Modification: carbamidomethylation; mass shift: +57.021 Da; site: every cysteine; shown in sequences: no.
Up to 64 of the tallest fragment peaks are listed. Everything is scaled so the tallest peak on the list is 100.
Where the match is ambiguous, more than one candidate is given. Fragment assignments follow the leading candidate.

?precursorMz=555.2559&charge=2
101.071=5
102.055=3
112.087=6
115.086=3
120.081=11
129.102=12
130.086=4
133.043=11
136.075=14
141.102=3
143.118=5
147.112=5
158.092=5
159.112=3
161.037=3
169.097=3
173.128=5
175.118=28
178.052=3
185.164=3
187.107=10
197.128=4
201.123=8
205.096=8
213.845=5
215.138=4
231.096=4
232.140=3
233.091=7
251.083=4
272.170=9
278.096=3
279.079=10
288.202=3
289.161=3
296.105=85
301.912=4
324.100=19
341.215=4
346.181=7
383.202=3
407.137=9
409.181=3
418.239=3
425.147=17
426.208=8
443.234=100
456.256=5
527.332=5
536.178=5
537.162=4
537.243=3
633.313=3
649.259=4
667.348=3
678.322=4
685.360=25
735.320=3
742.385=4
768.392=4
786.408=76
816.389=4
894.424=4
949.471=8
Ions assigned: 175.118 y1 +R, 232.140 y2 +G, 289.161 y3 +G, 346.181 y4 +G, 443.234 y5 +P, 685.360 y7 +EI, 786.408 y8 +T, 949.471 y9 +Y, 324.100 b2 +CY, 425.147 b3 +T, 158.092 y1-17, 426.208 y5-17, 667.348 y7-18, 768.392 y8-18, 407.137 b3-18, 536.178 b4-18, 649.259 b5-18, 133.043 a1, 296.105 a2, 231.096 int(TE), 102.055 E immonium, 112.087 R-17 immonium, 136.075 Y immonium
ID: CYTEIPGGGR
Assignment confidence: very high, 99%
Next best: none found
Mods: only the fixed ones
Calculated monoisotopic mass: 1108.4971 Da
Cleavages seen: 8 of 9
Precursor neutral mass: 1108.497 Da
Cleavage: one end was not made by the enzyme
Residues the ladder does not order: E4-I5

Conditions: Taxonomy: Stylophora pistillata. Sample conditions: material: skeleton (cleaned skeletal powder); treatment: BS3 cross-linking; extract: EDTA-insoluble skeletal organic matrix. Digestion of the proteins employed trypsin. The measurements were made on Q Exactive HF.